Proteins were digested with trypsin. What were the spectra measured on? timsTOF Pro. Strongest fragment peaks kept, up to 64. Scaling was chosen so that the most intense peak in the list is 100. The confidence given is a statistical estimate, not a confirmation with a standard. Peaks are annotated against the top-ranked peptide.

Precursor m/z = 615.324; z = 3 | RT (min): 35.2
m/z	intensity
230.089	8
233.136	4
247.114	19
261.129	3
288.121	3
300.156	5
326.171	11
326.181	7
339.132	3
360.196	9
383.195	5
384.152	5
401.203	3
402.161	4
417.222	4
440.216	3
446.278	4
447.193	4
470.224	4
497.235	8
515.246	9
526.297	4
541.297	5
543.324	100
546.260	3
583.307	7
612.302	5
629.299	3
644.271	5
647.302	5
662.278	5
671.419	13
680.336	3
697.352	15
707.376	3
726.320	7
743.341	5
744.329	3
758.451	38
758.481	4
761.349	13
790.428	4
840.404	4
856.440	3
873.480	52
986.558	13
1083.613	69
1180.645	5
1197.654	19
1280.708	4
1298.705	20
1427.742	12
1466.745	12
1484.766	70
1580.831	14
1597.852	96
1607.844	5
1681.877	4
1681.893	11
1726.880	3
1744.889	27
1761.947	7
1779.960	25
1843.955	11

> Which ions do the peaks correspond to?
- y4, 446.28
- y5 +P, 543.32
- y6 +K, 671.42
- y7 +S, 758.45
- y8 +D, 873.48
- y9 +I, 986.56
- y10 +P, 1083.61
- y11 +N, 1197.65
- y12 +T, 1298.71
- y13 +E, 1427.74
- y14 +G, 1484.77
- y15 +L, 1597.85
- y16 +M[+15.9949], 1744.89
- b2 +VM[+15.9949], 247.11
- b3 +L, 360.20
- b4 +G, 417.22
- b5 +E, 546.26
- b6 +T, 647.30
- b7 +N, 761.35
- y5-NH3, 526.30
- y8-NH3, 856.44
- y11-NH3, 1180.65
- y12-H2O, 1280.71
- y14-H2O, 1466.75
- y15-NH3, 1580.83
- y15-H2O^2+, 790.43
- y16-H2O, 1726.88
- b6-CH4SO, 583.31
- b6-H2O, 629.30
- b7-CH4SO, 697.35
- b7-H2O, 743.34
- b7-NH3, 744.33
- b8-H2O, 840.40
- precursor, 1843.96
- M[+15.9949]L internal, 261.13
- GET internal, 288.12
- LGE internal, 300.16
- PID internal, 326.17
- LGET internal, 401.20
- GETN internal, 402.16
- NPID internal, 440.22
- M[+15.9949]LGE internal, 447.19
- PIDSK internal, 541.30

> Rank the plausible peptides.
{"VM[+15.9949]LGETNPIDSKPGTIR": "almost certain"}